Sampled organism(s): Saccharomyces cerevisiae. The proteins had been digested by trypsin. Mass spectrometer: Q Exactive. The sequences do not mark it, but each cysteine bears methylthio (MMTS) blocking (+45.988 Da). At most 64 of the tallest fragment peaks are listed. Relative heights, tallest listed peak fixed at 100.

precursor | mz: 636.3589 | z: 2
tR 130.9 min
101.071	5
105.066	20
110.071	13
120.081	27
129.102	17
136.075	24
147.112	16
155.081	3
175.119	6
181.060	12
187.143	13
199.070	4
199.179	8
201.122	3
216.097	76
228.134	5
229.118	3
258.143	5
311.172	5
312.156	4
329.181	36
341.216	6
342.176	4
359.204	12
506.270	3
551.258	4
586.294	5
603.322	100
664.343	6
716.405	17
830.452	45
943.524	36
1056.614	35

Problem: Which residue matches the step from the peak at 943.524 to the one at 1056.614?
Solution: The gap is 113.090, which matches leucine or isoleucine (L/I), residue mass 113.084.

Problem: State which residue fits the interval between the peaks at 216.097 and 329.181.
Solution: Gap of 113.084 observed, consistent with residue mass 113.084 for leucine or isoleucine (L/I).

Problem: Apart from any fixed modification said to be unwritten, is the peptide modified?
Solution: No modifications to list.

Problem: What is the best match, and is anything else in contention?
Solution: SQLLNIPFPSR [0.99]

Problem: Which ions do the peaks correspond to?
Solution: 101.071 is imm Q, 120.081 is imm F, 175.119 is y1+, 199.070 is b2-NH3+, 216.097 is b2+, 228.134 is LN internal, 311.172 is b3-H2O+, 312.156 is b3-NH3+, 329.181 is b3+, 341.216 is LLN internal, 342.176 is y3-NH3+, 359.204 is y3+, 506.270 is y4+, 586.294 is y5-NH3+, 603.322 is y5+, 716.405 is y6+, 830.452 is y7+, 943.524 is y8+, 1056.614 is y9+

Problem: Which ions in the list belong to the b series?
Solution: b2 and b3.

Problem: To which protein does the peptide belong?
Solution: Vacuolar protein sorting-associated protein 41 (VPS41, P38959), residues 285 to 295.

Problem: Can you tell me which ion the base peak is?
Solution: m/z 603.322 is assigned as y5+, that is, the last 5 residues (PFPSR), charge 1+.

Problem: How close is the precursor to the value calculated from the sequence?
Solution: The calculated m/z is 636.3590, so the error is -0.1 ppm.